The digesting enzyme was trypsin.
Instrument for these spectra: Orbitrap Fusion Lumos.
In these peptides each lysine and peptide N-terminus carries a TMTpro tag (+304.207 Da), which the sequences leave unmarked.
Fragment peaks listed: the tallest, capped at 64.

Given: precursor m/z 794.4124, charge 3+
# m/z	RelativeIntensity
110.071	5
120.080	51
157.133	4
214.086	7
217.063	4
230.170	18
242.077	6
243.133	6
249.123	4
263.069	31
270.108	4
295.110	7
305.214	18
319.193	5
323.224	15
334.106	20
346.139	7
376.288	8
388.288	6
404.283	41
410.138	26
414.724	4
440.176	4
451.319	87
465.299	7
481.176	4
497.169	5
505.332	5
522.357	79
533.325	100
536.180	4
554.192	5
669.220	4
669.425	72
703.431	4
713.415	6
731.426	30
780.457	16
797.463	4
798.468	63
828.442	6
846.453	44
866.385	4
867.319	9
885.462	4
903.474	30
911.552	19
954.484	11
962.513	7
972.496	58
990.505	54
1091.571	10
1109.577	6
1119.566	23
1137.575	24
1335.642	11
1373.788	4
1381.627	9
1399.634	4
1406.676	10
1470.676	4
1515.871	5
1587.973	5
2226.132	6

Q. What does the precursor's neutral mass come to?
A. Evaluating 3 × (m/z − 1.00728) gives 2380.215 Da.

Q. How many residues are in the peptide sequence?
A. 16 amino acid residues.

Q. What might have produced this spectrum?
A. VEPTDGSFM[+15.9949]DAIEFAK, very strong

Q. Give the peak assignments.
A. b2 533.33 | y1 451.32 | y2 522.36 | y3 669.43 | y4 798.47 | b7-H2O 972.50 | b7 990.51 | Imm-F 120.08 | b5 846.45 | b1 404.28 | M[+15.9949]D internal 263.07 | b4 731.43 | b6 903.47 | FM[+15.9949]D internal 410.14 | b8 1137.58 | b8-H2O 1119.57 | M[+15.9949]DA internal 334.11 | y5 911.55 | cleaved tag 305.21 | y4-H2O 780.46 | b10-CH4SO 1335.64 | b11-CH4SO 1406.68 | b10-H2O 1381.63 | a1 376.29 | FM[+15.9949] internal 295.11 | a7 962.51 | IE internal 243.13 | a8 1109.58 | b4-H2O 713.42 | b5-H2O 828.44 | SFM[+15.9949]D internal 497.17 | a2 505.33 | b6-H2O 885.46 | FM[+15.9949]DA internal 481.18 | b10 1399.63 | b11 1470.68 | a4 703.43

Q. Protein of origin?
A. Hydroxyacid-oxoacid transhydrogenase, mitochondrial (Adhfe1, Q8R0N6), residues 110 to 125.

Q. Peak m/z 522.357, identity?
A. mz=522.357; ion=y2; description=the last 2 residues (AK), charge 1+

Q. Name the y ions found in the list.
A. y1, y2, y3, y4 and y5.